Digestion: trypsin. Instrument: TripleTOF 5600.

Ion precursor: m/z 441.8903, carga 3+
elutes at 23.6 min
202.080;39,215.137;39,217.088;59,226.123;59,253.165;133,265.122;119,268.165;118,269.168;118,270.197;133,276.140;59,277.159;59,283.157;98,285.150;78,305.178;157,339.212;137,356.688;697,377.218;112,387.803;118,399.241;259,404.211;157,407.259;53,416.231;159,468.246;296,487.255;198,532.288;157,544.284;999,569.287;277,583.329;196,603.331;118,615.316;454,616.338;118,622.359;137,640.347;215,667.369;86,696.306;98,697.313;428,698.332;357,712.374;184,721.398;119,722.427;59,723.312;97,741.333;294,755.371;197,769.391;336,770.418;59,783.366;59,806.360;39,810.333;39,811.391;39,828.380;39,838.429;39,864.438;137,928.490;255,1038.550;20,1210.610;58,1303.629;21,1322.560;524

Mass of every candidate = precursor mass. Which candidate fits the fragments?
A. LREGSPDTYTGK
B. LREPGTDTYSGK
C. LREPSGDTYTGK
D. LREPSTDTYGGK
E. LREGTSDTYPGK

Candidate C, LREPSGDTYTGK. Matched b and y ions: 8 for A, 5 for B, 11 for C, 5 for D and 3 for E.

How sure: 0.99
Ions assigned: b2-NH3 = 253.165, b2 = 270.197, y5-H2O²⁺ = 276.140, b5-H2O²⁺ = 283.157, y5²⁺ = 285.150, y3 = 305.178, b3 = 399.241, y4 = 468.246, y5 = 569.287, b5 = 583.329, b6 = 640.347, y7 = 741.333, b7 = 755.371, y8 = 828.380